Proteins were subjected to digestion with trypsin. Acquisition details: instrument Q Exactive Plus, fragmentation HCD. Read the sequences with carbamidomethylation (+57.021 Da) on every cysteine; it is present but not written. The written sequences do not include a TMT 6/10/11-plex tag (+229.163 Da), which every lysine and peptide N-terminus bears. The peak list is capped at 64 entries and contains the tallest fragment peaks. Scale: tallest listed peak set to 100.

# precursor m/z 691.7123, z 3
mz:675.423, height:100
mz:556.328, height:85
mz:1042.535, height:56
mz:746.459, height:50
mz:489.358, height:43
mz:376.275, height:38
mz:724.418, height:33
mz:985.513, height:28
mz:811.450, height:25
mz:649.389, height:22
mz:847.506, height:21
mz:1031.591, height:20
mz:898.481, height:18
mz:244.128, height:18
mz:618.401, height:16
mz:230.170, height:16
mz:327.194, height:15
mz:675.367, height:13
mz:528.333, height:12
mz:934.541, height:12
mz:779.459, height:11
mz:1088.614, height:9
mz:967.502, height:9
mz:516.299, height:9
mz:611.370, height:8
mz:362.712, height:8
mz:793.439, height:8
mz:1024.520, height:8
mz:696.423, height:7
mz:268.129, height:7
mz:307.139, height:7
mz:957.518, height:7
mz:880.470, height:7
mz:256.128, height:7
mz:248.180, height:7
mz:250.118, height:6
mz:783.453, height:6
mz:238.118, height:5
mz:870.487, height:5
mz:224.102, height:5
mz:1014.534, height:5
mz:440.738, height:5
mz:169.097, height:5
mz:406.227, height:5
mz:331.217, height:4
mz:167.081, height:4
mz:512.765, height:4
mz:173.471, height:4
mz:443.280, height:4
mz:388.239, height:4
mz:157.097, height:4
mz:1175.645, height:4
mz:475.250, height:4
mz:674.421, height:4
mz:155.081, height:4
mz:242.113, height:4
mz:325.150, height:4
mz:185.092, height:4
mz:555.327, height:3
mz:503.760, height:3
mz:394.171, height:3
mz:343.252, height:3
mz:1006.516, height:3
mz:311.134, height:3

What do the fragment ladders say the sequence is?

Neutral mass 2072.115 Da (precursor m/z 691.7123, 3+).

y ions, from the C-terminus, starting at water plus a proton (19.018):
y1 376.275: +357.257 = K(+229.16)
y2 489.358: +113.083 = L/I
y3 618.401: +129.043 = E
y4 675.423: +57.022 = G
y5 746.459: +71.036 = A
y6 847.506: +101.047 = T
y7 934.541: +87.035 = S
y8 1031.591: +97.050 = P
y9 1088.614: +57.023 = G
y10 1175.645: +87.031 = S
Remainder from the last y ion to MH+: 897.48 = residues left unassigned

Reading from the N-terminal end, the b series starts at a proton (1.007):
b1 331.217: +330.210 = T with the terminal +229.16
b2 388.239: +57.022 = G
b4 556.328: +168.089 = possibly A + P
b6 724.418: +168.090 = possibly A + P
b7 811.450: +87.032 = S
b8 898.481: +87.031 = S
b9 985.513: +87.032 = S
b10 1042.535: +57.022 = G

Combined: TG[168.089 Da][168.090 Da]SSSGPSTAGELK. These steps give only the mass of each gap. Leu and Ile weigh the same, so both are written L.

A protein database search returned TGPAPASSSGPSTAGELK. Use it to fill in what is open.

168.089: PA, 168.090 by calculation
168.090: PA, 168.090 by calculation
The whole peptide comes to 2072.116 Da, against 2072.115 measured.

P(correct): 0.99
Fragment annotation:
- 376.28: y1
- 489.36: y2
- 618.40: y3
- 675.42: y4
- 746.46: y5
- 847.51: y6
- 934.54: y7
- 1031.59: y8
- 516.30: y8++
- 1088.61: y9
- 1175.65: y10
- 331.22: b1
- 388.24: b2
- 556.33: b4
- 724.42: b6
- 811.45: b7
- 898.48: b8
- 985.51: b9
- 1042.54: b10
- 793.44: b7-H2O
- 880.47: b8-H2O
- 967.50: b9-H2O
- 1024.52: b10-H2O
- 528.33: a4
- 696.42: a6
- 783.45: a7
- 870.49: a8
- 957.52: a9
- 1014.53: a10
- 155.08: int. GP
- 157.10: int. PS-CO
- 167.08: int. PS-H2O
- 169.10: int. PA
- 185.09: int. PS
- 224.10: int. SGP-H2O
- 238.12: int. PAS-H2O
- 242.11: int. SGP
- 256.13: int. PAS
- 230.17: cleaved tag